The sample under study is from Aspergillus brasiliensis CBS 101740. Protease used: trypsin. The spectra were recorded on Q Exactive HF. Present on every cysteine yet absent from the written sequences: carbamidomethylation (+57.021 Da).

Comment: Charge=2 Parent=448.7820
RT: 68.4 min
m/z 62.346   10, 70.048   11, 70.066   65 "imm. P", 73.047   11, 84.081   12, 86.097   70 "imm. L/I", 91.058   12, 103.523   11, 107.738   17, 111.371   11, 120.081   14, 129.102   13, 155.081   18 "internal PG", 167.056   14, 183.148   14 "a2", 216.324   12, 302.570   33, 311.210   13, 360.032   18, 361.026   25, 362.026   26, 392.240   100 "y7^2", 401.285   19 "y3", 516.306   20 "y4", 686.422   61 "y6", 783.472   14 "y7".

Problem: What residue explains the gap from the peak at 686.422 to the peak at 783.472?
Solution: Spacing 97.050 -> proline (P), residue mass 97.053.

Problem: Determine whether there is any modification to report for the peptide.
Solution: No modification to report.

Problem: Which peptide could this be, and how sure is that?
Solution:
1. LPGLDLLR 98%

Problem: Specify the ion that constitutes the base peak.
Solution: m/z 392.240 is assigned as y7^2, that is, the last 7 residues (PGLDLLR), charge 2+.

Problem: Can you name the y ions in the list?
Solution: y3, y4, y6 and y7.

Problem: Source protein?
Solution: PUL domain-containing protein (ASPBRDRAFT_134434, A0A1L9U8E3), residues 584 to 591.